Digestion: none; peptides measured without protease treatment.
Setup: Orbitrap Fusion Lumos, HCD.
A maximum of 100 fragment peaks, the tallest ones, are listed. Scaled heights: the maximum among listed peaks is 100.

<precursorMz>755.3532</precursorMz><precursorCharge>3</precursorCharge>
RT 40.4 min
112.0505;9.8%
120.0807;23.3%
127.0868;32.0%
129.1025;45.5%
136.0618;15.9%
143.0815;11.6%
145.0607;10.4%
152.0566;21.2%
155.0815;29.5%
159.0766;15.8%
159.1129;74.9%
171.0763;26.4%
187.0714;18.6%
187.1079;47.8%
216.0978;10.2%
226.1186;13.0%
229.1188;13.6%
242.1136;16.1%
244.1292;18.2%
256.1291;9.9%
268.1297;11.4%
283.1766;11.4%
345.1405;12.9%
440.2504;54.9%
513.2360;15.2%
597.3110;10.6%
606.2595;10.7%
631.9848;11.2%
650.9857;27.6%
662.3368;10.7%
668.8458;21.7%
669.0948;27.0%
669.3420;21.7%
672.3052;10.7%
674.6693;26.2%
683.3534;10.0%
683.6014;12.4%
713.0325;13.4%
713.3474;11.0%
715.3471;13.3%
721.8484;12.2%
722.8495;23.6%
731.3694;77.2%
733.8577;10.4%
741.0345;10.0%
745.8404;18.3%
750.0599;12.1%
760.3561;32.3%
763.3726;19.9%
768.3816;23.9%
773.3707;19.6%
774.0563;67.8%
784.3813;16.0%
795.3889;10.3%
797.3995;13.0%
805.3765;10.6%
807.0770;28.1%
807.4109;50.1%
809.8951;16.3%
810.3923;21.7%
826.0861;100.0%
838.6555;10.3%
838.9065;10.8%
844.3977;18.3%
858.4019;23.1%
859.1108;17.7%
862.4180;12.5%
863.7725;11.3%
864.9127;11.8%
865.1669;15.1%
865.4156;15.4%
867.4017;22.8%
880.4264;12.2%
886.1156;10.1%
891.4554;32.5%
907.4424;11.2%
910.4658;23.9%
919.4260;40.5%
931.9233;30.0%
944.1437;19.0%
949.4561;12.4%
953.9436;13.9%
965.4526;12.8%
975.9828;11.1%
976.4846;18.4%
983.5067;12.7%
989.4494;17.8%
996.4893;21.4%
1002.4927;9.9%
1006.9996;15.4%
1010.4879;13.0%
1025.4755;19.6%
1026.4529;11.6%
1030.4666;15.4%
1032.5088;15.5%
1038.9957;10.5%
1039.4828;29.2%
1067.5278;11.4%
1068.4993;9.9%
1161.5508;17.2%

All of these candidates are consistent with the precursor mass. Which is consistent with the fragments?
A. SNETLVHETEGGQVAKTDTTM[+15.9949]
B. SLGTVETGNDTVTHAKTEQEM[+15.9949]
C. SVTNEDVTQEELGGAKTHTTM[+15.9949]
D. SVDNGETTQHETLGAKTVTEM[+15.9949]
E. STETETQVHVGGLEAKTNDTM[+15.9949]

C, which is SVTNEDVTQEELGGAKTHTTM[+15.9949].

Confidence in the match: 0.98
Ion assignments: 159.1129: a_2, 187.1079: b_2, 919.4260: y_9, 760.3561: y_14²⁺, 931.9233: y_17²⁺, 1039.4828: y_19²⁺, 858.4019: y_16-H2O²⁺, 867.4017: y_16²⁺, 810.3923: y_15²⁺ M+1, 844.3977: y_8-H2O, 1161.5508: y_11, 809.8951: y_15²⁺, 1032.5088: y_10, 1030.4666: y_19-H2O²⁺, 513.2360: b_5-H2O, 345.1405: int TNE, 862.4180: y_8, 880.4264: b_17²⁺, 606.2595: y_5, 805.3765: y_7